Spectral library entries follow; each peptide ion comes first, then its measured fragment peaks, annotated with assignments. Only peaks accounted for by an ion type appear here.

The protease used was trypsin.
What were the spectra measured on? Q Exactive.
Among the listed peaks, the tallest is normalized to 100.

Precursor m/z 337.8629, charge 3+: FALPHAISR
120.081:100 "F immonium" | 157.134:13 "int. AL-CO" | 158.092:3 "y1-NH3" | 175.119:7 "y1" | 181.109:1 "int. HA-CO" | 185.129:3 "int. AL"
191.118:8 "a2" | 201.123:3 "int. IS" | 207.124:5 "int. PH-CO" | 209.103:6 "int. HA" | 219.112:3 "b2" | 235.119:21 "int. PH"
245.124:5 "y2-NH3" | 262.151:4 "y2" | 292.169:29 "y5(2+)" | 306.157:3 "int. PHA" | 340.695:12 "y6(2+)" | 375.234:11 "y3"
446.272:40 "y4" | 583.330:16 "y5" | 680.384:13 "y6"
Match probability: 99%

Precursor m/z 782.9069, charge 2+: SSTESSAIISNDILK
129.102:56 "y1-H2O" | 130.087:16 "y1-NH3" | 147.077:17 "a2" | 147.113:27 "y1" | 157.061:12 "b2-H2O" | 175.072:17 "b2"
258.108:63 "b3-H2O" | 260.197:41 "y2" | 272.161:15 "int. SAI" | 300.119:31 "int. STE-H2O" | 317.109:56 "int. SND" | 318.132:18 "int. STE"
343.161:17 "int. NDI" | 373.280:28 "y3" | 387.150:26 "b4-H2O" | 405.160:13 "b4" | 430.194:80 "int. ISND" | 488.308:18 "y4"
602.351:24 "y5" | 632.247:11 "b7-H2O" | 689.383:100 "y6" | 802.467:97 "y7" | 915.553:56 "y8" | 986.588:35 "y9"
1073.620:32 "y10" | 1160.651:34 "y11"
Match probability: 99%